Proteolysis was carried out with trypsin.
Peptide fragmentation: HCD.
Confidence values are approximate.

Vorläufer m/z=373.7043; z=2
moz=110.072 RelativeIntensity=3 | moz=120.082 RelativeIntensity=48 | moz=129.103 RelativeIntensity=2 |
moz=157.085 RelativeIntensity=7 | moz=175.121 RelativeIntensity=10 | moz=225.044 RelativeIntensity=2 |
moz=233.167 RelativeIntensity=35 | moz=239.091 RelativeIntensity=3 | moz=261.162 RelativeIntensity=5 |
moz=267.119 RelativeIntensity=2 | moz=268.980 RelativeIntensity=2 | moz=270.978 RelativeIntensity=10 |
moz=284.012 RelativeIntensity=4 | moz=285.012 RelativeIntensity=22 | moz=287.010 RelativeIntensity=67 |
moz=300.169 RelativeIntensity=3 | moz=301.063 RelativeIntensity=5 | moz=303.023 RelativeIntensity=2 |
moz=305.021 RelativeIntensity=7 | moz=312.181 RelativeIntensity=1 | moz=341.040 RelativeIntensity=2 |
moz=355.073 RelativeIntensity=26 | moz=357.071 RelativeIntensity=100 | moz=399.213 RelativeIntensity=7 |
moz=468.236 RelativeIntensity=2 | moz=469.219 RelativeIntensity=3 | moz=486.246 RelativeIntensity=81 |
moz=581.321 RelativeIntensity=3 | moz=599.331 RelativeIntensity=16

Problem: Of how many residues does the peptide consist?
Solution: It contains 6 residues.

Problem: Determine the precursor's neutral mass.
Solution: It is 745.394 Da, since (m/z − 1.00728) × 2 gives that value.

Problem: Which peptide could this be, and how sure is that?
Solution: FLSSHR
How sure: confident

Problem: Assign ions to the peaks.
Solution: y4 (486.246) | imm F (120.082) | a2 (233.167) | y5 (599.331) | y1 (175.121) | y3 (399.213) | b2 (261.162) | y4-NH3 (469.219) | y5^2+ (300.169) | y5-H2O (581.321) | imm H (110.072) | y4-H2O (468.236) | y2 (312.181)